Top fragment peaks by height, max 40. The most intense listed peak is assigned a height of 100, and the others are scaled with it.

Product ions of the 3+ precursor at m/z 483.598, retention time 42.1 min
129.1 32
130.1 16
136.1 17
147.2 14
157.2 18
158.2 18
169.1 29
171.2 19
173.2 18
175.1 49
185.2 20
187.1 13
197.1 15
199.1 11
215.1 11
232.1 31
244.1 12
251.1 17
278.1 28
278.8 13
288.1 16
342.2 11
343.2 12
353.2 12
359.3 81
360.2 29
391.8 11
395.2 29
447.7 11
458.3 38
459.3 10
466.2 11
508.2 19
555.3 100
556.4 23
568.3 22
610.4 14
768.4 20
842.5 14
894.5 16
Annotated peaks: 175.1 is y(1), 288.1 is y(2), 359.3 is y(3), 458.3 is y(4), 555.3 is y(5), 842.5 is y(8), 395.2 is b(3), 508.2 is b(4), 894.5 is b(8), 447.7 is b(8)^2+, 157.2 is y(1)-H2O, 342.2 is y(3)-NH3, 459.3 is y(4) isotope, 556.4 is y(5) isotope
Best candidate: KEHLVDGDPVAIR
ID confidence: 0.99
Next best: none found
Intensity explained: 48%; Bond coverage: 8 of 12; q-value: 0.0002; Protein: xanthine dehydrogenase (AB1Y20_010508, A0AB34ISG0); Observed mass: 1447.772 Da

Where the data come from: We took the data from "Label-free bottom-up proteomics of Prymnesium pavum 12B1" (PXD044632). Species sampled: Prymnesium parvum. Conditions of this sample: strain: 12B1; material: lyophilized cell pellet; extract: tryptic peptides (urea/SDS lysate). Proteins were subjected to digestion with trypsin. How were the spectra acquired? On Orbitrap Fusion, using HCD. Low-resolution MS/MS; allow 0.5 m/z on fragment masses.